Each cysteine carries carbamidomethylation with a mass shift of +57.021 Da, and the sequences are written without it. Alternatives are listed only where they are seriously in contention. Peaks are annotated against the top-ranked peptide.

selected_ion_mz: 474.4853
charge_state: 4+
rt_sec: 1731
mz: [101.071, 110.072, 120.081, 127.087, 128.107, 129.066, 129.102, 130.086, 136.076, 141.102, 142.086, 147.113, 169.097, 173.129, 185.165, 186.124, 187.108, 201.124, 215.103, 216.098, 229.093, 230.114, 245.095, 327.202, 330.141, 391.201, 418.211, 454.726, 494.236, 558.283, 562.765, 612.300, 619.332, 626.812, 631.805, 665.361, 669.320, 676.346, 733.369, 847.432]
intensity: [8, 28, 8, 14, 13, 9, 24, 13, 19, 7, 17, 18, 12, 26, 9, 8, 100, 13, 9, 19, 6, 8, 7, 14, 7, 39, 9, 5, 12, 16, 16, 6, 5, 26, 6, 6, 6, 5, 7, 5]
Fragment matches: y1 +K = 147.113; y8^2+ = 558.283; y9^2+ +H = 626.812; y9^3+ = 418.211; y10^2+ +V = 676.346; y11^2+ +N = 733.369; b2 +DV = 215.103; y1-H2O = 129.102; y1-NH3 = 130.086; a2 = 187.108; int(VT-CO) = 173.129; int(VT) = 201.124; int(TN) = 216.098; int(NN) = 229.093; int(TNN) = 330.141; imm H = 110.072; imm Y = 136.076
Best match: DVTNNVHYENYRSRK (confidence 0.90)
Molecular formula: C80H123N27O27
Explained intensity: 59%
Bond coverage: 6 of 14
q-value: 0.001
Precursor neutral mass: 1893.912 Da
Stretches of unproven order: D1-V2, T3-N4, Y8-R14

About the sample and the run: In terms of species, the sample is from Mus musculus. Epithelial cells were lysed in boiling SDS buffer, digested with LysC by FASP and fractionated by SAX into pH fractions. Mucus samples were prepared by FASP with guanidinium chloride. Analysis was by nanoLC-MS/MS on a Q Exactive. Conditions of this sample: fraction: SAX fraction pH 11. Fragmentation used: HCD.